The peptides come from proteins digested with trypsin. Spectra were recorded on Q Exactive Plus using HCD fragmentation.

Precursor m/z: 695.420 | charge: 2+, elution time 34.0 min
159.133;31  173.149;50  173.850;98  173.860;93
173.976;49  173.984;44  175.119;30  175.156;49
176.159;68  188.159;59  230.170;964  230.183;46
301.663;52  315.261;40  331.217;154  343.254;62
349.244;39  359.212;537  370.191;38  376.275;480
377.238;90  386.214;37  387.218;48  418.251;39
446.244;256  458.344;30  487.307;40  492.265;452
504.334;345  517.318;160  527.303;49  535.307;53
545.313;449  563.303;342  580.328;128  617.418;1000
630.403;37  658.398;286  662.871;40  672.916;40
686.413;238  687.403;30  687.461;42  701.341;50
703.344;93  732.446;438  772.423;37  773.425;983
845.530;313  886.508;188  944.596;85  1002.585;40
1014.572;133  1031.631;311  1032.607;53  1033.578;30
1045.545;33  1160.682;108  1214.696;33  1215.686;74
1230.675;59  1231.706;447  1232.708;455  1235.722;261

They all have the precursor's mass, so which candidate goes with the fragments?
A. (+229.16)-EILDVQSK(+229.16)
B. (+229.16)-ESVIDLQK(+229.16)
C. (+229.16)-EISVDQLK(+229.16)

B, i.e. (+229.16)-ESVIDLQK(+229.16). b and y ions matched to peaks: 4 for A, 14 for B and 8 for C.

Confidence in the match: 0.99
Labelled peaks:
ion	m/z
intact tag	230.170
a(1)	331.217
b(1)	359.212
y(1)	376.275
a(2)	418.251
b(2)	446.244
y(2)-NH3	487.307
y(2)	504.334
a(3)	517.318
b(3)-H2O	527.303
b(3)	545.313
y(3)	617.418
a(4)	630.403
b(4)	658.398
parent-H2O²⁺	686.413
y(4)	732.446
b(5)	773.425
y(5)	845.530
b(6)	886.508
y(6)	944.596
b(7)	1014.572
y(7)	1031.631